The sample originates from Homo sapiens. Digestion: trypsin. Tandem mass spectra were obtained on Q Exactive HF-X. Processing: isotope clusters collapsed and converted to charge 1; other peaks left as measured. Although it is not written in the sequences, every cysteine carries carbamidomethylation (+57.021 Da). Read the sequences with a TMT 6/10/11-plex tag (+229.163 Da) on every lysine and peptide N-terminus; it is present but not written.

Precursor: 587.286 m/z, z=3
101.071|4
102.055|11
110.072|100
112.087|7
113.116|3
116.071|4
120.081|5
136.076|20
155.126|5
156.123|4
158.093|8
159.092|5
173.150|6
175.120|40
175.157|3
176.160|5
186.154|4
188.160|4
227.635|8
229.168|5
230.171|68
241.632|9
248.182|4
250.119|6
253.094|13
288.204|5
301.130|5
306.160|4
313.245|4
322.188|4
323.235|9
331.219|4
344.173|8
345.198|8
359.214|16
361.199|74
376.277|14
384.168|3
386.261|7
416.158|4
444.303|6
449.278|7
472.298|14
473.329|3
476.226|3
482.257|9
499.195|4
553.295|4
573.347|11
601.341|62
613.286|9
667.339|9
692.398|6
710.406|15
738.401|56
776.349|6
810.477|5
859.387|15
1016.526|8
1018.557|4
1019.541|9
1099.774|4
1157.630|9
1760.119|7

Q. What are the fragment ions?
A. 175.120 [y1], 361.199 [y2], 476.226 [y3], 613.286 [y4], 776.349 [y5], 359.214 [b1], 472.298 [b2], 601.341 [b3], 738.401 [b4], 158.093 [y1-NH3], 344.173 [y2-NH3], 859.387 [y6-CH4SO], 331.219 [a1], 444.303 [a2], 573.347 [a3], 710.406 [a4], 253.094 [int(HD)], 301.130 [int(YH)], 384.168 [int(HVM[Oxidation])], 416.158 [int(YHD)], 102.055 [Imm-E], 110.072 [Imm-H], 112.087 [Imm-R-NH3], 136.076 [Imm-Y], 159.092 [Imm-W], 230.171 [tag ion]

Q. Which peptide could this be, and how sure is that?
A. EIEHVM[Oxidation]YHDWR, 99%

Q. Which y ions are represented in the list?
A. y1, y2, y3, y4 and y5.

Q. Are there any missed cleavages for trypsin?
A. Zero missed sites.

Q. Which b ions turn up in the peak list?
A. b1, b2, b3 and b4.

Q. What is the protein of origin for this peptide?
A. Small ribosomal subunit protein mS34 (MRPS34, P82930), residues 130 to 140.